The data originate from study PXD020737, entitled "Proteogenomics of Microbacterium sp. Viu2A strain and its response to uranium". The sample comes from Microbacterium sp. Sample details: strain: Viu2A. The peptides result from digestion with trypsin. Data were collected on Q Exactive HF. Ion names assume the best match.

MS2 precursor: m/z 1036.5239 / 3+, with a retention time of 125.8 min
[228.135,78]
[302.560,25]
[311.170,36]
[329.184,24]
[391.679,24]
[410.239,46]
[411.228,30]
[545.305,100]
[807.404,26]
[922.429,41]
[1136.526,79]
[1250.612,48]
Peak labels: 228.135: b(2), 311.170: b(3)-H2O, 329.184: b(3), 410.239: b(4)-H2O, 411.228: b(4)-NH3, 545.305: y(5), 807.404: y(7), 922.429: y(8), 1136.526: y(10)
Suggested sequence: QVTVLGEIFGKQDEADKLVDDFDAAVER (prob. 60%)